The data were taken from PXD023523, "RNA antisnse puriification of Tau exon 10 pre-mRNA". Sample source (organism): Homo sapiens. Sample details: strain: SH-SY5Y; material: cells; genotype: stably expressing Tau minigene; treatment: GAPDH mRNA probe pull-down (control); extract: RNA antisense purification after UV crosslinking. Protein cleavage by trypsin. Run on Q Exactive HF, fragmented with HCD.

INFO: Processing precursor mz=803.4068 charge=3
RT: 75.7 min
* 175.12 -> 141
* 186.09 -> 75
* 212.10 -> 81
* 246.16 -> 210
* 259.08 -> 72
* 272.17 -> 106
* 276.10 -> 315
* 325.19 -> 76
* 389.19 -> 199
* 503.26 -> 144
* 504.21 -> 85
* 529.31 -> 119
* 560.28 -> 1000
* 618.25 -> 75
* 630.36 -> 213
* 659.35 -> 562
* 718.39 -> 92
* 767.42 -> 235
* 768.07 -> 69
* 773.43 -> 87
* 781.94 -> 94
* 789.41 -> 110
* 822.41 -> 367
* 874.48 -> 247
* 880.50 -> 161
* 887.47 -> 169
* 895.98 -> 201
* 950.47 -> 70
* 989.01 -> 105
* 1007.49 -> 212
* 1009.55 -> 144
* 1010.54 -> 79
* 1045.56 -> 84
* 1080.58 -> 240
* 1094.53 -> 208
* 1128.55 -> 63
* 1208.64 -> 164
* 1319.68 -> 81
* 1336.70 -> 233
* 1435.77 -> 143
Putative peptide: M[+15.9949]QLDNPSK[+43.0058]VQQAELHTGSLPR (confidence 90%)
Modified residues: oxidation on M1 and carbamylation on K8; Formula: C100H166N32O35S; Monoisotopic mass: 2407.1914 Da; Intensity explained: 47%; Backbone bonds with an ion: 15 of 20; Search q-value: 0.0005; Measured neutral mass: 2407.199 Da
Peak annotations: b2 (276.10), y10 (1080.58), y7 (767.42), y12 (1336.70), y6 (630.36), y16 2+ (895.98), b3 (389.19), y16-NH3 2+ (887.47), y11 (1208.64), y8 (880.50), y9 (1009.55), y13 (1435.77), y1 (175.12), y5 (529.31), y2 (272.17), y13 2+ (718.39), b4 (504.21), b2-CH4SO (212.10), y12-NH3 (1319.68), b3-CH4SO (325.19), b5 (618.25), b2-NH3 (259.08)